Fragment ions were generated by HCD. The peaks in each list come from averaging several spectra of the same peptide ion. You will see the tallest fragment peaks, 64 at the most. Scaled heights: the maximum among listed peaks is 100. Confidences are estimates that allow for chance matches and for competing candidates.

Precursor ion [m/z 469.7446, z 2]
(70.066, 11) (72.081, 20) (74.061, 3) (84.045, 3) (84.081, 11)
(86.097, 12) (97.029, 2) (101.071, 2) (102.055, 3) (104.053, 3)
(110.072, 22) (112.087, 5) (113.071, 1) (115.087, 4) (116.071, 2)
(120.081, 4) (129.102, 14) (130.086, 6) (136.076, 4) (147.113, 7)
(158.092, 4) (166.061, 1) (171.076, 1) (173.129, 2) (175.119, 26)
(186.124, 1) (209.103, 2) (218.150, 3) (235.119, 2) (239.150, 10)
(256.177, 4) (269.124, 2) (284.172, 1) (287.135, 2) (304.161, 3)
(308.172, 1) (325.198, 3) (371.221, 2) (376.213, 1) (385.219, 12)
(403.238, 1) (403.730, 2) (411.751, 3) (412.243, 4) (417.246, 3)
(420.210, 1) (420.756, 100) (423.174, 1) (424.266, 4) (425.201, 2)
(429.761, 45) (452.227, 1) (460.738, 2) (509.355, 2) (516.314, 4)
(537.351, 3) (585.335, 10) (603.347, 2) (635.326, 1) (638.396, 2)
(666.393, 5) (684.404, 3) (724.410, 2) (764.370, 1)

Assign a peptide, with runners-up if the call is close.
1. VRS[Phospho]VLER - 0.99

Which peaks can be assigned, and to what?
175.12 y1
304.16 y2
417.25 y3
516.31 y4
420.21 y6²⁺
256.18 b2
423.17 b3
635.33 b5
764.37 b6
158.09 y1-NH3
287.14 y2-NH3
585.34 y5-H3PO4
371.22 y6-H3PO4²⁺
239.15 b2-NH3
325.20 b3-H3PO4
424.27 b4-H3PO4
537.35 b5-H3PO4
666.39 b6-H3PO4
420.76 precursor-H3PO4²⁺
460.74 precursor-H2O²⁺
72.08 immonium V
84.05 immonium E-H2O
86.10 immonium L/I
102.06 immonium E
112.09 immonium R-NH3

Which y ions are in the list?
y1, y2, y3, y4 and y6.

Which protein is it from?
Alanine--tRNA ligase (alaS, P00957), residues 732 to 738.

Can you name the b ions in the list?
b2, b3, b5 and b6.